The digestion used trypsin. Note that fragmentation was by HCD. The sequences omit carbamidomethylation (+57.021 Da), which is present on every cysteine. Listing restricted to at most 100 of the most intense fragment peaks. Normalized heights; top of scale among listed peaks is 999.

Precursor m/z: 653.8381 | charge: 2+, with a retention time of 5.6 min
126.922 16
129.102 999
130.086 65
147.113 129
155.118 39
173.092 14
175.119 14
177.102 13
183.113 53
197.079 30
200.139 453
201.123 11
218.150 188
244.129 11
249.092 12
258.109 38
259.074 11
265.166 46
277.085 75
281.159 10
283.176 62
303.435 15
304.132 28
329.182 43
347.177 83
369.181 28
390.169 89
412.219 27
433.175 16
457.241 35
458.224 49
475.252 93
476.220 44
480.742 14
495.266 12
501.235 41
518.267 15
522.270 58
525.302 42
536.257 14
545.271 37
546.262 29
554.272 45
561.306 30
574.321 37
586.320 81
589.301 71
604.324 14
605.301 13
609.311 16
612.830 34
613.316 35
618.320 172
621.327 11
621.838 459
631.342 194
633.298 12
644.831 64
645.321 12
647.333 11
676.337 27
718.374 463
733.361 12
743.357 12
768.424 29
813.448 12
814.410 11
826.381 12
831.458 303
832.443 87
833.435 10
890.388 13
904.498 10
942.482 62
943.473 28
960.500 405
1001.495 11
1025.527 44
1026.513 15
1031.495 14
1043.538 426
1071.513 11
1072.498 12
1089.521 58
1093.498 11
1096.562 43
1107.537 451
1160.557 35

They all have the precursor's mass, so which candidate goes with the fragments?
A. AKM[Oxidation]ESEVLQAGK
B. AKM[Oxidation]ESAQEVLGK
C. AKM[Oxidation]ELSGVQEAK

Selected: C, AKM[Oxidation]ELSGVQEAK. The b and y ion matches total 10 for A, 10 for B and 20 for C.

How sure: near certain, 99%
Assignments:
129.10	y1-H2O
130.09	y1-NH3
147.11	y1
183.11	b2-NH3
200.14	b2
201.12	y2-NH3
218.15	y2
244.13	internal-SGV
249.09	internal-M[Oxidation]E-CO
258.11	internal-QE
259.07	internal-M[Oxidation]E-H2O
277.09	internal-M[Oxidation]E
283.18	b3-CH4SO
329.18	y3-H2O
347.18	b3
390.17	internal-M[Oxidation]EL
412.22	b4-CH4SO
457.24	y4-H2O
458.22	y4-NH3
475.25	y4
476.22	b4
480.74	b9++
518.27	internal-KM[Oxidation]EL
522.27	y10-CH4SO++
525.30	b5-CH4SO
536.26	b10-H2O++
545.27	b10++
554.27	y10++
561.31	a5
574.32	y5
586.32	y11-CH4SO++
589.30	b5
609.31	y11-H2O++
618.32	y11++
621.84	parent-CH4SO++
631.34	y6
644.83	parent-H2O++
645.32	parent-NH3++
676.34	b6
718.37	y7
733.36	b7
768.42	b8-CH4SO
813.45	y8-H2O
814.41	b8-H2O
831.46	y8
1025.53	b10-CH4SO
1043.54	y10-CH4SO
1071.51	b10-H2O
1072.50	b10-NH3
1089.52	b10
1096.56	b11-CH4SO
1107.54	y10
1160.56	b11